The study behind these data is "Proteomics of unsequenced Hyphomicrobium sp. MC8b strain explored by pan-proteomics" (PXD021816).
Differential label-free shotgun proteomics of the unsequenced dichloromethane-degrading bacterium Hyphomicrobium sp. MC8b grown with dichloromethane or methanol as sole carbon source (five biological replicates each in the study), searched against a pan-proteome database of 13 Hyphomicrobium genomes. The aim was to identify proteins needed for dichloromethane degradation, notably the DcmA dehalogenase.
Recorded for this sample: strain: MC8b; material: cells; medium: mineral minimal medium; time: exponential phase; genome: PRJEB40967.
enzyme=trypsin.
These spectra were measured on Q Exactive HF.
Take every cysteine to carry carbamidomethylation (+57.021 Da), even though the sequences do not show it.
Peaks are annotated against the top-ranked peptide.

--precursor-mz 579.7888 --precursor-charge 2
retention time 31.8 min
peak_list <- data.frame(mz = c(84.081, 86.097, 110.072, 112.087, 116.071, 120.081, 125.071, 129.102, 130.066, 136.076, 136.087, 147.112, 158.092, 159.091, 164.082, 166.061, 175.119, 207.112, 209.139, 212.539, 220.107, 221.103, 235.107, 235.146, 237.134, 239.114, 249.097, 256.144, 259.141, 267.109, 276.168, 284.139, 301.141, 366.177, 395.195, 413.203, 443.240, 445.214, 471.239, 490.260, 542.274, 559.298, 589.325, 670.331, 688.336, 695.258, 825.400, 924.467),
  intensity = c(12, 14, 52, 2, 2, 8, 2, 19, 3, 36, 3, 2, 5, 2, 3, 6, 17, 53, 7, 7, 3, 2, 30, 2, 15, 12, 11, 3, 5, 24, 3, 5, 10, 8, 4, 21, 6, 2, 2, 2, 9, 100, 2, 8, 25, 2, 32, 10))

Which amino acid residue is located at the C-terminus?
Arginine, i.e. R.

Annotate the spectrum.
175.119 [y1 +R] | 276.168 [y2 +T] | 559.298 [y4 +PW] | 688.336 [y5 +E] | 825.400 [y6 +H] | 413.203 [y6^2] | 924.467 [y7 +V] | 235.107 [b2 +AY] | 471.239 [b4 +VH] | 158.092 [y1-NH3] | 259.141 [y2-NH3] | 542.274 [y4-NH3] | 670.331 [y5-H2O] | 207.112 [a2] | 443.240 [a4] | 209.139 [int. VH-CO] | 237.134 [int. VH] | 239.114 [int. HE-CO] | 249.097 [int. HE-H2O] | 256.144 [int. PW-CO] | 267.109 [int. HE] | 284.139 [int. PW] | 366.177 [int. VHE] | 110.072 [H immonium] | 112.087 [R-NH3 immonium] | 136.076 [Y immonium] | 159.091 [W immonium]

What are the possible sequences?
AYVHEPWTR
Estimated probability: 0.99
Next best: none in contention

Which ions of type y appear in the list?
y1, y2, y4, y5, y6 and y7.

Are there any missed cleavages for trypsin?
None present.